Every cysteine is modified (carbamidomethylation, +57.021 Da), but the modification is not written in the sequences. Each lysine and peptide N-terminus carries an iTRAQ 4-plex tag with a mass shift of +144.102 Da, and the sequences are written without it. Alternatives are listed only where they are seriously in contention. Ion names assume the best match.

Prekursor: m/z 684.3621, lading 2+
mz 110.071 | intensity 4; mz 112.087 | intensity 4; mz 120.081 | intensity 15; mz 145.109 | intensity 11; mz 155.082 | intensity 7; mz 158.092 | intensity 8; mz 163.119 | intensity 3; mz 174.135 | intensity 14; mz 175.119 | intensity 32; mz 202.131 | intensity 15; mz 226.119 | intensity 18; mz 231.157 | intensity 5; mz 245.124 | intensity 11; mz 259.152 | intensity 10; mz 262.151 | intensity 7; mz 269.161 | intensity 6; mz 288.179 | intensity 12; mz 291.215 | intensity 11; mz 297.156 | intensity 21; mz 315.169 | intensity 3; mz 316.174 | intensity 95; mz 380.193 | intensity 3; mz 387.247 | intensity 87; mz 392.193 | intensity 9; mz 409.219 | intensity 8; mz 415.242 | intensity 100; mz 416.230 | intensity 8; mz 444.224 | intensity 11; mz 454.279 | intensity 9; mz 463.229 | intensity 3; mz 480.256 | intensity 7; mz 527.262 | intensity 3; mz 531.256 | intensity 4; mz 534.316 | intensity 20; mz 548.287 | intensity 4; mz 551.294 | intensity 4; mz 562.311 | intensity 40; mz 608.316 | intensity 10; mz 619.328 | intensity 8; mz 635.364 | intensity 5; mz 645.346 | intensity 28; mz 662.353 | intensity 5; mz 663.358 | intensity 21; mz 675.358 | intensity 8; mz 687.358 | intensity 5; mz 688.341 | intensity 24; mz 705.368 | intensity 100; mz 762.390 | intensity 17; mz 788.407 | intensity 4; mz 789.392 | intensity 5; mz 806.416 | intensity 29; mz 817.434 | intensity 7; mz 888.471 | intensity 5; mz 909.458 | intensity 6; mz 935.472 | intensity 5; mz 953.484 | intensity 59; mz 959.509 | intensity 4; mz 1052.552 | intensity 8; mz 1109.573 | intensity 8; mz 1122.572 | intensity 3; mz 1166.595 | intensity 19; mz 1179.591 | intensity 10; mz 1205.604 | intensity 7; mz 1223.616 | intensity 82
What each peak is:
m/z 112.087: immonium R-17
m/z 120.081: immonium F
m/z 145.109: tag ion
m/z 155.082: PG internal
m/z 158.092: y1-17
m/z 174.135: a1
m/z 175.119: y1
m/z 202.131: b1
m/z 226.119: PGA internal
m/z 231.157: a2
m/z 245.124: y2-17
m/z 259.152: b2
m/z 262.151: y2
m/z 288.179: a3
m/z 297.156: PGAA internal
m/z 316.174: b3
m/z 387.247: a4
m/z 392.193: y3-17
m/z 409.219: y3
m/z 415.242: b4
m/z 444.224: PGAAF internal
m/z 463.229: y4-17
m/z 480.256: y4
m/z 531.256: PGAAFS internal
m/z 534.316: a5
m/z 551.294: y5
m/z 562.311: b5
m/z 608.316: y6
m/z 635.364: a6
m/z 645.346: b6-18
m/z 663.358: b6
m/z 675.358: parent-18^2
m/z 687.358: y7-18
m/z 688.341: y7-17
m/z 705.368: y7
m/z 788.407: y8-18
m/z 789.392: y8-17
m/z 806.416: y8
m/z 817.434: b8
m/z 888.471: b9
m/z 935.472: y9-18
m/z 953.484: y9
m/z 959.509: b10
m/z 1052.552: y10
m/z 1109.573: y11
m/z 1166.595: y12
Sequences that fit:
1) GGGVFTPGAAFSR, 99%
Elemental formula: C59[13C]3H94N17[15N]O17
Precursor mass error: -1.4 ppm
Cleavages seen: 12 of 12
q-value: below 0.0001
Protein match: Saccharopine dehydrogenase-like oxidoreductase (Sccpdh, Q8R127)
Order not shown by the fragments: none

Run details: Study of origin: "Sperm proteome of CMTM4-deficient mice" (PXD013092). Source species: Mus musculus. The sample: material: sperm; itraq mix: Cmtm4 knockout and wild type. Proteins were digested with trypsin. Note that the instrument was Q Exactive.